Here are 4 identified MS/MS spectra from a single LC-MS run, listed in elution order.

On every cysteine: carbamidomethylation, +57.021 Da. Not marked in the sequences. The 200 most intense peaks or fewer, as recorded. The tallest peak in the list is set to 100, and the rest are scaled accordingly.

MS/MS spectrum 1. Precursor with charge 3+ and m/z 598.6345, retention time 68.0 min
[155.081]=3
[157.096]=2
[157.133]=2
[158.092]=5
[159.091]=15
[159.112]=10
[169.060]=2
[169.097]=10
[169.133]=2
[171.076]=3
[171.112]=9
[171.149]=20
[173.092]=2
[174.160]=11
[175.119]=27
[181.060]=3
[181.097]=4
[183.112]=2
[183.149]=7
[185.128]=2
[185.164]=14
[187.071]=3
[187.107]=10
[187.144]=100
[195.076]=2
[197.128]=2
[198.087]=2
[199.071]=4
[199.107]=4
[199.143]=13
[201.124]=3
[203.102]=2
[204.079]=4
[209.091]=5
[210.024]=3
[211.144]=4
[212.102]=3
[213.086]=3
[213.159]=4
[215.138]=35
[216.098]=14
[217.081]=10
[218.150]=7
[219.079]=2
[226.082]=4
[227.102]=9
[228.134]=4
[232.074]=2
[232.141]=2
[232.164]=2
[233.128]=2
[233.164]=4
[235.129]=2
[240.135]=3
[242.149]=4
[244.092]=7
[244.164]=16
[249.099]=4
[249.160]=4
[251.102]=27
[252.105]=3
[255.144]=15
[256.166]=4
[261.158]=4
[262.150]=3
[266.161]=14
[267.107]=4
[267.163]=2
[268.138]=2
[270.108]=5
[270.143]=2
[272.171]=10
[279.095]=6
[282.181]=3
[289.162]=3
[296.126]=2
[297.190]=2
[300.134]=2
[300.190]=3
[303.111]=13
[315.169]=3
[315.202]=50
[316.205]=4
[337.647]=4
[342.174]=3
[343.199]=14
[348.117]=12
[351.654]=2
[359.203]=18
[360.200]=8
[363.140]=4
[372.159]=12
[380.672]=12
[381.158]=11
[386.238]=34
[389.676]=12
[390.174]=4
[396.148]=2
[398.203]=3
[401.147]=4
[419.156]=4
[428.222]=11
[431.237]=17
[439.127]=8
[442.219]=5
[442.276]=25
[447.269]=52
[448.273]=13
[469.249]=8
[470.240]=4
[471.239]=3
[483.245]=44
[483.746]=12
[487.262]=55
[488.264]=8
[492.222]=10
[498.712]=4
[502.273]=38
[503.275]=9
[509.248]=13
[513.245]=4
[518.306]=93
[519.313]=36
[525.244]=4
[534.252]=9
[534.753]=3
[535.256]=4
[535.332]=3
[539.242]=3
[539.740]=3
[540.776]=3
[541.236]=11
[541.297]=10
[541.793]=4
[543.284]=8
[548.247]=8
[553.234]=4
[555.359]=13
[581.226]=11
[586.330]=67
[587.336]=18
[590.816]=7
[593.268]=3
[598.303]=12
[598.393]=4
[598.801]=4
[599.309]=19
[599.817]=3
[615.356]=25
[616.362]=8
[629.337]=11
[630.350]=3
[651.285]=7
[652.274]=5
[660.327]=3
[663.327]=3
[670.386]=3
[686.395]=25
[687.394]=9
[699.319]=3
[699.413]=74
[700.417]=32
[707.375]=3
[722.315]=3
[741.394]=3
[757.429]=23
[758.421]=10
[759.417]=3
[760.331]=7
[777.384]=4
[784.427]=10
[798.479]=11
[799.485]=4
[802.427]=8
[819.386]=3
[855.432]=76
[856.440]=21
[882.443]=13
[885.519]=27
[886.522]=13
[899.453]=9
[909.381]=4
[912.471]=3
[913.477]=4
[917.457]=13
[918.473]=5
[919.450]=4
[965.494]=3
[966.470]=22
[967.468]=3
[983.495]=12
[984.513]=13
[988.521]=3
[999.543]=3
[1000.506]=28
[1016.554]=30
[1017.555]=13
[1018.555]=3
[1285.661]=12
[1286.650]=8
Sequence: NEHKPGN[Deamidated]MSVLVQSPR (strong)
Formula: C75H124N24O25S; Monoisotopic mass: 1792.8890 Da; Share of listed intensity explained: 27%; Protein's organism: Ruegeria pomeroyi; Residues whose order the peaks leave open: N1-E2, P5-G6
Labelled peaks: 699.413 = y(6); 586.330 = y(5); 487.262 = y(4); 700.417 = y(6) isotope; 1016.554 = y(9); 885.519 = y(8); 175.119 = y(1); 359.203 = y(3); 587.336 = y(5) isotope; 255.144 = y(2)-NH3; 216.098 = a(2); 886.522 = y(8) isotope; 509.248 = b(4); 1017.555 = y(9) isotope; 380.672 = b(7)-H2O++; 389.676 = b(7)++; 1285.661 = y(12); 798.479 = y(7); 272.171 = y(2); 492.222 = b(4)-NH3; 548.247 = b(10)++; 488.264 = y(4) isotope; 469.249 = y(4)-H2O; 244.092 = b(2); 760.331 = b(7)-H2O; 158.092 = y(1)-NH3; 270.108 = internal-PGN[Deamidated]; 470.240 = y(4)-NH3; 401.147 = internal-PGN[Deamidated]M; 390.174 = b(7)++ isotope; 363.140 = b(3)-H2O; 909.381 = b(8); 226.082 = b(2)-H2O; 498.712 = b(9)++; 799.485 = y(7) isotope; 539.740 = b(10)-NH3++; 1018.555 = y(9) 2nd isotope; 342.174 = y(3)-NH3; 539.242 = b(10)-H2O++; 282.181 = internal-SVL-H2O; 707.375 = y(13)++; 300.190 = internal-SVL; 315.169 = internal-VQS; 398.203 = internal-KPGN[Deamidated]; 663.327 = b(6); 235.129 = y(4)-H2O++

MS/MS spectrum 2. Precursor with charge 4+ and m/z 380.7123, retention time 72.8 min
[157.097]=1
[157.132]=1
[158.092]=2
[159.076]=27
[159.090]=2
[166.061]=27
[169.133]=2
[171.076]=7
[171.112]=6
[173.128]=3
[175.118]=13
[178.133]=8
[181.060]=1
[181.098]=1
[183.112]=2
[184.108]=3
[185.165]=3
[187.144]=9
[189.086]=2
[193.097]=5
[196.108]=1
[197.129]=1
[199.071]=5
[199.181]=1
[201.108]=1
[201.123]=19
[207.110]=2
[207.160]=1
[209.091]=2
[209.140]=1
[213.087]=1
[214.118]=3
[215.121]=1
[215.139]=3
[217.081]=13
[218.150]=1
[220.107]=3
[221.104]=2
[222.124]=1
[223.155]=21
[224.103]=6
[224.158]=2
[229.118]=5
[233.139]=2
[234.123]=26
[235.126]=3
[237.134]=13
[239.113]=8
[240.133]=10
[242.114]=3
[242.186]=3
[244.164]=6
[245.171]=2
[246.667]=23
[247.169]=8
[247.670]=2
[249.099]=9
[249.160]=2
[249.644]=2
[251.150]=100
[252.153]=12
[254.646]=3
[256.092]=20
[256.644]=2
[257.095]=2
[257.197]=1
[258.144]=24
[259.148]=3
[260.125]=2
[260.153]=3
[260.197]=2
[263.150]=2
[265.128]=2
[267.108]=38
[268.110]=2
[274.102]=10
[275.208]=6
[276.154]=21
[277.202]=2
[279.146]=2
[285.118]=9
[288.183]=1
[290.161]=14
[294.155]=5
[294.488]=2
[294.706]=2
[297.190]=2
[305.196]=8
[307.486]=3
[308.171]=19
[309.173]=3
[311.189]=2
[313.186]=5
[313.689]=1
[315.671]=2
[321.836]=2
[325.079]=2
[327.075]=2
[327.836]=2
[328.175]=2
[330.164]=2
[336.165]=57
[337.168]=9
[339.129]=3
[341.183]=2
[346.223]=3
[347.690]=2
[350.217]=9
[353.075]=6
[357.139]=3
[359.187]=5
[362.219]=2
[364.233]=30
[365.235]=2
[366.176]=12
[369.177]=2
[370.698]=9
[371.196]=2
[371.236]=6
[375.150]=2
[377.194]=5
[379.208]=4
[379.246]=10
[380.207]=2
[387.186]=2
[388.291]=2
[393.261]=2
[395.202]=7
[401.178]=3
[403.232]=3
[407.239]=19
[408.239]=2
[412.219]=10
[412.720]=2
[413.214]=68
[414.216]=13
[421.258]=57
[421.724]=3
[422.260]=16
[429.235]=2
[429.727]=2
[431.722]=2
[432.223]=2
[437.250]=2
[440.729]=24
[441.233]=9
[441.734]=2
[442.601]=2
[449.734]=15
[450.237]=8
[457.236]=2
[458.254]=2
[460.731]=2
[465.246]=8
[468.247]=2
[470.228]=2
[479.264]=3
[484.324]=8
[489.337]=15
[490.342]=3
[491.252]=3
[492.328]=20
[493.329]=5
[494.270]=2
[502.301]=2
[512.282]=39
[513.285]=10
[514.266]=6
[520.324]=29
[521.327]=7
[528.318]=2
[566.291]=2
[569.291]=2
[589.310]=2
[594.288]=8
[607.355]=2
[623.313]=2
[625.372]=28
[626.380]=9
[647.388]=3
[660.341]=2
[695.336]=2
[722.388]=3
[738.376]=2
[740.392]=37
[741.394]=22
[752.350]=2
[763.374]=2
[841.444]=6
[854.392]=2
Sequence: IHLGVTGTDLVHEK selected as M+1 (very strong)
Formula: C67H111N19O21; Monoisotopic mass: 1517.8202 Da; Share of listed intensity explained: 66%; Protein's organism: Ruegeria pomeroyi; Residues whose order the peaks leave open: I1-H2, E13-K14
Labelled peaks: 251.150 = b(2); 413.214 = y(3); 421.258 = b(4); 512.282 = y(4); 267.108 = internal-HE; 740.392 = y(6); 364.233 = b(3); 520.324 = b(5); 625.372 = y(5); 159.076 = internal-TG; 440.729 = y(8)-H2O++; 258.144 = y(2)-H2O; 741.394 = y(6) isotope; 223.155 = a(2); 276.154 = y(2); 256.092 = internal-GTD-H2O; 492.328 = a(5); 201.123 = internal-VT; 308.171 = internal-HLG; 407.239 = internal-HLGV; 422.260 = b(4) isotope; 449.734 = y(8)++; 237.134 = internal-VH; 217.081 = internal-TD; 414.216 = y(3) isotope; 366.176 = internal-VHE; 252.153 = b(2) isotope; 412.219 = y(7)-H2O++; 513.285 = y(4) isotope; 274.102 = internal-GTD; 350.217 = internal-LVH; 441.233 = y(8)-H2O++ isotope; 626.380 = y(5) isotope; 370.698 = y(6)++; 249.099 = internal-HE-H2O; 465.246 = internal-DLVH; 239.113 = internal-HE-CO; 450.237 = y(8)++ isotope; 395.202 = y(3)-H2O; 521.327 = b(5) isotope; 841.444 = y(7); 171.112 = internal-LG; 199.071 = internal-TD-H2O; 313.186 = y(5)++; 229.118 = internal-DL; 493.329 = a(5) isotope; 491.252 = y(9)-H2O++; 259.148 = y(2)-H2O isotope; 242.114 = internal-TGT-H2O; 309.173 = internal-HLG isotope; 173.128 = internal-VT-CO; 346.223 = b(3)-H2O; 722.388 = y(6)-H2O; 268.110 = internal-HE isotope; 408.239 = internal-HLGV isotope; 412.720 = y(7)-H2O++ isotope; 311.189 = b(6)++; 393.261 = a(4); 207.110 = y(3)++; 371.196 = y(6)++ isotope; 260.125 = internal-TGT; 441.734 = y(8)-H2O++ 2nd isotope; 257.095 = internal-GTD-H2O isotope; 189.086 = internal-TD-CO; 256.644 = y(4)++; 224.158 = a(2) isotope; 375.150 = internal-TGTD; 233.139 = b(2)-H2O; 607.355 = y(5)-H2O; 429.235 = internal-TDLV; 569.291 = y(11)-H2O++; 494.270 = y(4)-H2O; 365.235 = b(3) isotope; 330.164 = internal-TDL; 183.112 = internal-VT-H2O; 387.186 = internal-GTDL; 313.689 = y(5)++ isotope; 157.097 = internal-GV; 209.140 = internal-VH-CO

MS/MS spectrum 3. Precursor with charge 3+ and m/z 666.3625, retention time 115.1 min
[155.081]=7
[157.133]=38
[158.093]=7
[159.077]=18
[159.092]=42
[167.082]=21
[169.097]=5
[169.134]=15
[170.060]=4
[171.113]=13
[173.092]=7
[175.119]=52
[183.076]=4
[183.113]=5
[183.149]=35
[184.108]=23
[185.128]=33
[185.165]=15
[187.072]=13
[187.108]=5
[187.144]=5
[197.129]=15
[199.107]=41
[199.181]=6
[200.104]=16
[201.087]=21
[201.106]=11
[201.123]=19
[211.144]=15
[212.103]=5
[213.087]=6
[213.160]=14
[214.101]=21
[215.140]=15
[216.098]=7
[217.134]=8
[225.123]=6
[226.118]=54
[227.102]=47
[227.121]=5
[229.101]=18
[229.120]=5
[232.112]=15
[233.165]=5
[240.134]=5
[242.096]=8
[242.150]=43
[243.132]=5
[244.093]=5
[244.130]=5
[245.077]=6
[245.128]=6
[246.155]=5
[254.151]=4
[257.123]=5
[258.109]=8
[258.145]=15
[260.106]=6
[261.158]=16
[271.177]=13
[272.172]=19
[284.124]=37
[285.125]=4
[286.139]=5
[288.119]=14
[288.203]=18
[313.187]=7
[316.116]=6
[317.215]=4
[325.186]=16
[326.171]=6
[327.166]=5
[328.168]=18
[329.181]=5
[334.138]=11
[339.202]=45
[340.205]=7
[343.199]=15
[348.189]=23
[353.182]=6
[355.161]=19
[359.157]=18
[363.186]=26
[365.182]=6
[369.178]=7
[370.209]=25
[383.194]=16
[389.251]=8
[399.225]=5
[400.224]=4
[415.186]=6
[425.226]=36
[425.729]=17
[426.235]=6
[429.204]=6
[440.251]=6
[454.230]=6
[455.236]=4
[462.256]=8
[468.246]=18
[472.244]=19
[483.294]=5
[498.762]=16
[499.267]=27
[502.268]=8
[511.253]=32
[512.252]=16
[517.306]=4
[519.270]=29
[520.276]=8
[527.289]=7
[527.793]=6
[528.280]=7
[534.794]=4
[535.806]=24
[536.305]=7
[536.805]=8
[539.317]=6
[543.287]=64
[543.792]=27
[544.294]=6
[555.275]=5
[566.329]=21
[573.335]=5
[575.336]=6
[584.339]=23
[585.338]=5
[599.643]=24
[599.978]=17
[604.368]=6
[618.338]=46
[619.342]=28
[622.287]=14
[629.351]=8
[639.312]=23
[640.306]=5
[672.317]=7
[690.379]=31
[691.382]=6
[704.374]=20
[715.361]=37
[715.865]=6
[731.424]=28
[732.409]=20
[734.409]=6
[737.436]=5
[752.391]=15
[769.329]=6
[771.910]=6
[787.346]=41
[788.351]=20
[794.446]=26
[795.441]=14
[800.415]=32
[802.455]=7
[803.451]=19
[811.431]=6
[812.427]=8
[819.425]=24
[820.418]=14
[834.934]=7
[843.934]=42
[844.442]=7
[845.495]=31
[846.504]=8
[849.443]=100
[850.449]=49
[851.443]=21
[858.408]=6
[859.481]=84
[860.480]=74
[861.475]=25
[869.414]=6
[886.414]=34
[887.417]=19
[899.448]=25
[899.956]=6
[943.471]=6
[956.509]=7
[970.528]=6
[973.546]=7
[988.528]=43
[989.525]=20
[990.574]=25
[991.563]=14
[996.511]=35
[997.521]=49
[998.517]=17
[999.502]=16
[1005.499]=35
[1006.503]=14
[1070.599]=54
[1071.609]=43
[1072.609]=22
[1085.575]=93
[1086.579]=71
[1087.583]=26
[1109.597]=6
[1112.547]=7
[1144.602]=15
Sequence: LQQLTPMVPEGALVCAIR selected as M+1 (very strong)
Formula: C87H150N24O25S2; Monoisotopic mass: 1995.0645 Da; Share of listed intensity explained: 29%; Protein's organism: Ruegeria pomeroyi; Residues whose order the peaks leave open: L1-Q2, P6-M7, C15-A16
Labelled peaks: 1085.575 = y(10); 859.481 = y(8); 860.480 = y(8) isotope; 1086.579 = y(10) isotope; 543.287 = y(10)++; 175.119 = y(1); 618.338 = y(5); 988.528 = y(9); 242.150 = b(2); 284.124 = internal-PEG; 519.270 = y(4); 619.342 = y(5) isotope; 731.424 = y(6); 543.792 = y(10)++ isotope; 1087.583 = y(10) 2nd isotope; 370.209 = b(3); 584.339 = b(5); 566.329 = b(5)-H2O; 989.525 = y(9) isotope; 355.161 = internal-PEGA; 468.246 = internal-PEGAL; 288.203 = y(2); 328.168 = internal-PMV; 383.194 = internal-VPEG; 325.186 = internal-QLT-H2O; 343.199 = internal-QLT; 271.177 = y(2)-NH3; 258.109 = internal-EGA; 812.427 = b(7); 520.276 = y(4) isotope; 158.093 = y(1)-NH3; 802.455 = y(7); 353.182 = b(3)-NH3; 225.123 = b(2)-NH3; 440.251 = internal-QLTP; 326.171 = internal-VPE; 544.294 = y(10)++ 2nd isotope; 483.294 = b(4); 585.338 = b(5) isotope; 285.125 = internal-PEG isotope

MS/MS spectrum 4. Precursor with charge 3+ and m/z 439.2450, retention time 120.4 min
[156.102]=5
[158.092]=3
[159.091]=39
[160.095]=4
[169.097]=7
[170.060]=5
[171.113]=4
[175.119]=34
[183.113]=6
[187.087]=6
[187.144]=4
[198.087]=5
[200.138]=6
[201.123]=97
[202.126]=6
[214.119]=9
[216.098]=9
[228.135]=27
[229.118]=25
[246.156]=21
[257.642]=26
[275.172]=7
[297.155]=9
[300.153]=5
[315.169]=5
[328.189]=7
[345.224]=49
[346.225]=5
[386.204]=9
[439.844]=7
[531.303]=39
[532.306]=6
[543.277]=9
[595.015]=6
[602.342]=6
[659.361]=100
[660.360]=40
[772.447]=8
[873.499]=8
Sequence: DIVNTLGAWVAR selected as M+1 (very strong)
Formula: C59H95N17O17; Monoisotopic mass: 1313.7092 Da; Share of listed intensity explained: 85%; Protein's organism: Ruegeria pomeroyi; Residues whose order the peaks leave open: D1-I2
Labelled peaks: 659.361 = y(6); 201.123 = a(2); 345.224 = y(3); 660.360 = y(6) isotope; 531.303 = y(4); 159.091 = Imm-W; 175.119 = y(1); 257.642 = y(4)-NH3++; 229.118 = b(2); 246.156 = y(2); 216.098 = internal-NT; 543.277 = b(5); 214.119 = internal-VN; 386.204 = internal-NTLG; 873.499 = y(8); 772.447 = y(7); 328.189 = b(3); 602.342 = y(5); 532.306 = y(4) isotope; 202.126 = a(2) isotope; 198.087 = internal-NT-H2O; 346.225 = y(3) isotope; 171.113 = internal-LG; 160.095 = Imm-W isotope; 158.092 = y(1)-NH3

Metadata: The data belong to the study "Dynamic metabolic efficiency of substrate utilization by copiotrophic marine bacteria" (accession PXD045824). Species listed for the study: Alteromonas macleodii and Ruegeria pomeroyi DSS-3. Sample conditions: strain: DSS-3; material: cells; medium: acetate. The digestion used trypsin. MS instrument: Orbitrap Fusion.